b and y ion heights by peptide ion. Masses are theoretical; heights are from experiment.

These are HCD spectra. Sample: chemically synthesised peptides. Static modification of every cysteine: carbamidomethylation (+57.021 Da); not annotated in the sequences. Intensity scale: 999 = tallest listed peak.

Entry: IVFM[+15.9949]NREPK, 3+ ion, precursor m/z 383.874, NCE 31
147.113,389 [y1]
187.108,33 [y3++]
213.160,100 [b2]
244.166,999 [y2]
322.180,22 [y5++]
395.697,133 [y6++]
469.232,799 [y7++]
518.766,511 [y8++]
529.309,44 [y4]
643.352,233 [y5]
790.388,189 [y6]
937.456,55 [y7]

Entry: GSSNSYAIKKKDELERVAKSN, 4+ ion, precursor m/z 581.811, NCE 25
133.061,261 [y1]
145.061,217 [b2]
220.093,87 [y2]
523.285,43 [y9++]
580.799,43 [y10++]
631.358,217 [y16+++]
644.846,43 [y11++]
660.369,478 [y17+++]
698.383,608 [y18+++]
702.383,87 [b19+++]
727.394,999 [y19+++]
731.394,87 [b20+++]

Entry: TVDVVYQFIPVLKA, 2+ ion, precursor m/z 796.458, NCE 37
201.123,470 [b2]
218.150,260 [y2]
316.150,999 [b3]
331.234,200 [y3]
415.219,230 [b4]
430.302,40 [y4]
514.287,40 [b5]
527.355,749 [y5]
640.439,70 [y6]
787.508,40 [y7]
915.566,40 [y8]
952.477,20 [b8]
1078.630,80 [y9]
1177.698,40 [y10]

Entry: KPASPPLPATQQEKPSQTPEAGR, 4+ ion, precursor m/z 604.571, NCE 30
175.119,23 [y1]
226.155,23 [b2]
232.140,34 [y2]
241.142,149 [b5++]
289.668,276 [b6++]
346.211,23 [b7++]
357.524,11 [y10+++]
384.224,149 [b4]
394.737,126 [b8++]
430.255,69 [b9++]
480.779,69 [b10++]
481.277,528 [b5]
529.273,69 [y5]
535.783,402 [y10++]
575.624,425 [y16+++]
600.304,218 [y11++]
608.838,23 [b12++]
664.334,264 [y12++]
691.414,999 [b7]
728.363,184 [y13++]
778.887,333 [y14++]
814.405,195 [y15++]
859.504,115 [b9]
862.932,930 [y16++]
960.551,69 [b10]
1070.559,264 [y10]
1199.601,23 [y11]

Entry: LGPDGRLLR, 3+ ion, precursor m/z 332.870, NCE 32
171.113,80 [b2]
175.119,350 [y1]
288.203,70 [y2]
307.708,999 [y5++]
365.222,310 [y6++]
401.287,120 [y3]
413.748,260 [y7++]
442.259,759 [y8++]
709.399,70 [b7]

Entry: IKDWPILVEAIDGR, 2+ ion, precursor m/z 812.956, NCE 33
175.119,180 [y1]
232.140,290 [y2]
242.186,140 [b2]
347.167,20 [y3]
357.213,220 [b3]
531.289,110 [y5]
543.293,100 [b4]
634.854,50 [y11++]
640.345,20 [b5]
660.331,110 [y6]
697.390,20 [b12++]
756.414,80 [y13++]
759.400,130 [y7]
872.484,160 [y8]
985.568,130 [y9]
1082.620,999 [y10]
1268.700,150 [y11]
1383.727,220 [y12]

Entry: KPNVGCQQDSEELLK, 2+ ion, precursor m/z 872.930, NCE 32
147.113,766 [y1]
226.155,300 [b2]
260.197,999 [y2]
340.198,100 [b3]
373.281,366 [y3]
439.266,333 [b4]
496.288,166 [b5]
502.324,233 [y4]
514.235,67 [b9++]
622.272,366 [b11++]
656.318,100 [b6]
686.794,433 [b12++]
718.398,333 [y6]
743.336,166 [b13++]
784.377,333 [b7]
808.883,733 [y14++]
833.425,100 [y7]
912.436,133 [b8]
961.484,67 [y8]
1027.463,466 [b9]
1089.542,67 [y9]
1114.495,100 [b10]
1243.537,266 [b11]
1249.573,100 [y10]
1306.594,866 [y11]
1372.580,599 [b12]
1405.663,266 [y12]
1485.664,500 [b13]
1519.706,266 [y13]
1598.748,233 [b14]
1616.758,200 [y14]

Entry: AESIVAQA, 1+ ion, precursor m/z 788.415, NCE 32
201.087,746 [b2]
218.114,361 [y2]
288.119,999 [b3]
289.151,180 [y3]
388.219,144 [y4]
401.203,626 [b4]
500.271,289 [b5]
571.309,132 [b6]

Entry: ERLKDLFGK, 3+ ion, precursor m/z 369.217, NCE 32
147.113,340 [y1]
204.134,999 [y2]
286.151,529 [b2]
321.682,240 [b5++]
351.203,979 [y3]
378.224,60 [b6++]
399.235,150 [b3]
464.287,150 [y4]
527.330,290 [b4]
579.314,190 [y5]
642.357,639 [b5]
755.441,60 [b6]

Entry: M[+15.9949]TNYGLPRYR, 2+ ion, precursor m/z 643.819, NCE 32
175.119,999 [y1]
249.090,400 [b2]
338.182,235 [y2]
352.714,47 [y5++]
363.133,118 [b3]
381.224,71 [y6++]
462.756,165 [y7++]
519.778,388 [y8++]
526.197,94 [b4]
570.301,435 [y9++]
591.336,435 [y4]
704.420,59 [y5]
761.442,306 [y6]
924.505,153 [y7]
1038.548,141 [y8]
1112.519,82 [b9]
1139.596,35 [y9]

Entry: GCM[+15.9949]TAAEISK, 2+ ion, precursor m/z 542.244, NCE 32
147.113,170 [y1]
218.059,879 [b2]
234.145,589 [y2]
347.229,350 [y3]
365.095,140 [b3]
433.718,100 [y8++]
466.142,60 [b4]
476.271,230 [y4]
513.733,210 [y9++]
537.180,30 [b5]
547.309,500 [y5]
608.217,30 [b6]
618.346,629 [y6]
719.393,999 [y7]
737.259,40 [b7]
850.343,10 [b8]
866.429,899 [y8]

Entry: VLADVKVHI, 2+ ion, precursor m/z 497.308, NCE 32
132.102,60 [y1]
213.160,629 [b2]
269.161,549 [y2]
284.197,50 [b3]
298.200,80 [y5++]
355.713,60 [y6++]
368.229,230 [y3]
391.232,320 [y7++]
399.224,70 [b4]
447.774,360 [y8++]
496.324,160 [y4]
595.393,260 [y5]
626.387,80 [b6]
710.420,320 [y6]
725.456,30 [b7]
781.457,999 [y7]
894.541,200 [y8]

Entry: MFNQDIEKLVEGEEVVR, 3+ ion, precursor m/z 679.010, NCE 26
175.119,60 [y1]
274.187,50 [y2]
279.116,250 [b2]
373.256,60 [y3]
393.159,80 [b3]
409.206,40 [y7++]
458.740,40 [y8++]
502.298,100 [y4]
503.737,80 [b8++]
521.218,30 [b4]
560.279,180 [b9++]
579.330,80 [y10++]
609.813,70 [b10++]
631.341,70 [y5]
636.245,50 [b5]
643.851,100 [y11++]
674.334,50 [b11++]
688.362,490 [y6]
700.393,130 [y12++]
702.845,30 [b12++]
749.329,30 [b6]
757.907,360 [y13++]
817.405,739 [y7]
821.936,220 [y14++]
878.371,80 [b7]
878.957,999 [y15++]
916.473,220 [y8]
952.492,390 [y16++]
1006.466,90 [b8]
1029.557,70 [y9]
1119.550,130 [b9]
1157.652,20 [y10]
1218.619,50 [b10]